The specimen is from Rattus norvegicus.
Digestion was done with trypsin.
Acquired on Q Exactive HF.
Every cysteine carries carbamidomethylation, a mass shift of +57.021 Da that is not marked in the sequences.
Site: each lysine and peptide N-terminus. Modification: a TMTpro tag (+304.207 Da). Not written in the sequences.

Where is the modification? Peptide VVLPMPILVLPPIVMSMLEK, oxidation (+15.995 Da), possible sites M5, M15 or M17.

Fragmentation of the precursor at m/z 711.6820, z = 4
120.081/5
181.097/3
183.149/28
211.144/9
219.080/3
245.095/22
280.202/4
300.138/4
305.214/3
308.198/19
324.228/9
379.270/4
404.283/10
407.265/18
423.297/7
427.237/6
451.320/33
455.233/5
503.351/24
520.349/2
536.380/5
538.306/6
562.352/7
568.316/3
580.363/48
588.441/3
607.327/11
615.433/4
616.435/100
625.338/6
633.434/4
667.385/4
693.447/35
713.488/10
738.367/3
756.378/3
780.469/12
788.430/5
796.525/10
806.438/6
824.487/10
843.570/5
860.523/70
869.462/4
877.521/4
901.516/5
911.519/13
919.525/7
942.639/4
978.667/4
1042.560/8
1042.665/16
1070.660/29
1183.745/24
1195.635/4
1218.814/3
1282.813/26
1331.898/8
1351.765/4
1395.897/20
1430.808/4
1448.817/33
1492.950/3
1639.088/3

A fit to b5 at 860.523, b7 at 1070.660 and y10 at 1448.817 is obtained with M5 and not with M15. The ions b5 at 860.523, b7 at 1070.660 and y10 at 1448.817 fit M5 and not M17. The modified residue is M5: VVLPM(+15.99)PILVLPPIVMSMLEK.

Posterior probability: 99%
Matched peaks: 183.149 internal-LP-CO; 211.144 internal-LP; 219.080 internal-MS; 245.095 internal-PM(+15.99); 305.214 whole tag; 308.198 internal-LPP; 324.228 internal-PIL; 404.283 b1; 407.265 internal-VLPP; 423.297 internal-PILV; 451.320 y1; 455.233 internal-LPM(+15.99)P; 503.351 b2; 536.380 internal-PILVL; 538.306 internal-PPIVM; 562.352 y2-H2O; 568.316 internal-PM(+15.99)PIL; 580.363 y2; 588.441 a3; 616.435 b3; 625.338 internal-PPIVMS; 633.434 internal-PILVLP; 667.385 y9-H2O++; 693.447 y3; 713.488 b4; 796.525 b5-CH4SO; 824.487 y4; 860.523 b5; 911.519 y5; 1042.560 y6; 1042.665 a7; 1070.660 b7; 1183.745 b8; 1218.814 b9-CH4SO; 1282.813 b9; 1331.898 b10-CH4SO; 1351.765 y9; 1395.897 b10; 1430.808 y10-H2O; 1448.817 y10; 1492.950 b11; 1639.088 b13-CH4SO